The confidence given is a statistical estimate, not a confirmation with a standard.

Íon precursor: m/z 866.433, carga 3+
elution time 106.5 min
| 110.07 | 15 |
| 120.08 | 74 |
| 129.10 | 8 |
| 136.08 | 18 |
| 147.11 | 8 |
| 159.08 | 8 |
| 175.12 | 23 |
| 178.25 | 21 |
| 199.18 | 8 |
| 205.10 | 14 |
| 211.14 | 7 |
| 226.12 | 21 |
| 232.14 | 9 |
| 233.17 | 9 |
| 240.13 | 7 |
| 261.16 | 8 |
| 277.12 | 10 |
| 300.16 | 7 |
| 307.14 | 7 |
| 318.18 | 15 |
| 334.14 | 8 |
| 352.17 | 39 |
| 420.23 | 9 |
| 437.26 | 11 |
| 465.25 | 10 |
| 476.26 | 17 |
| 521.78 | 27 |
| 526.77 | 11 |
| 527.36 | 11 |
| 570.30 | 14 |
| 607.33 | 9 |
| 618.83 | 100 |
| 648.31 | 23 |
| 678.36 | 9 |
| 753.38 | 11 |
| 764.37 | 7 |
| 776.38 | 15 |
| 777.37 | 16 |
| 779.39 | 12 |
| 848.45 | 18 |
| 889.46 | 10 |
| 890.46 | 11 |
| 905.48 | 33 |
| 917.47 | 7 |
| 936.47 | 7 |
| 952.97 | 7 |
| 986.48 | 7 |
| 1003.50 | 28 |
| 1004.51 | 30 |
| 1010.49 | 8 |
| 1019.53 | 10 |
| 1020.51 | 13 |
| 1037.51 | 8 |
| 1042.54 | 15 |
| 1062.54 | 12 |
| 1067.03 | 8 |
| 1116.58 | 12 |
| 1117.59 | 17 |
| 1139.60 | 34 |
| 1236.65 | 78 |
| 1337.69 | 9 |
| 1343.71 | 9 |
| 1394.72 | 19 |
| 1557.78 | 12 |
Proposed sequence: FGFLLDAFEYGTPPHGGIAFGLDR (confident, 99%)
Modifications: none | Chemical formula: C124H173N29O33 | Calculated mass: 2596.2751 Da | Share of listed intensity explained: 60%
Peak labels:
| 110.07 | 15 | immonium H
| 120.08 | 74 | immonium F
| 129.10 | 8 | unknown
| 136.08 | 18 | immonium Y
| 147.11 | 8 | unknown
| 159.08 | 8 | internal GT
| 175.12 | 23 | y1
| 178.25 | 21 | unknown
| 199.18 | 8 | unknown
| 205.10 | 14 | b2
| 211.14 | 7 | unknown
| 226.12 | 21 | unknown
| 232.14 | 9 | unknown
| 233.17 | 9 | internal FL-CO
| 240.13 | 7 | unknown
| 261.16 | 8 | internal FL
| 277.12 | 10 | internal FE
| 300.16 | 7 | internal LDA
| 307.14 | 7 | unknown
| 318.18 | 15 | internal GFL
| 334.14 | 8 | internal DAF
| 352.17 | 39 | b3
| 420.23 | 9 | unknown
| 437.26 | 11 | unknown
| 465.25 | 10 | b4
| 476.26 | 17 | unknown
| 521.78 | 27 | y10++
| 526.77 | 11 | unknown
| 527.36 | 11 | unknown
| 570.30 | 14 | y11++
| 607.33 | 9 | y5
| 618.83 | 100 | y12++
| 648.31 | 23 | unknown
| 678.36 | 9 | y6
| 753.38 | 11 | unknown
| 764.37 | 7 | unknown
| 776.38 | 15 | unknown
| 777.37 | 16 | unknown
| 779.39 | 12 | y15++
| 848.45 | 18 | unknown
| 889.46 | 10 | unknown
| 890.46 | 11 | unknown
| 905.48 | 33 | y9
| 917.47 | 7 | unknown
| 936.47 | 7 | unknown
| 952.97 | 7 | y18++
| 986.48 | 7 | unknown
| 1003.50 | 28 | unknown
| 1004.51 | 30 | unknown
| 1010.49 | 8 | y19++
| 1019.53 | 10 | unknown
| 1020.51 | 13 | unknown
| 1037.51 | 8 | unknown
| 1042.54 | 15 | y10
| 1062.54 | 12 | unknown
| 1067.03 | 8 | y20++
| 1116.58 | 12 | unknown
| 1117.59 | 17 | unknown
| 1139.60 | 34 | y11
| 1236.65 | 78 | y12
| 1337.69 | 9 | y13
| 1343.71 | 9 | unknown
| 1394.72 | 19 | y14
| 1557.78 | 12 | y15

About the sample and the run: Taxonomy: Moorella thermoacetica ATCC 39073. Sample details: strain: ATCC 39073. The protease used was trypsin. The fragmentation method was HCD, and the measurements were made on Orbitrap Fusion Lumos.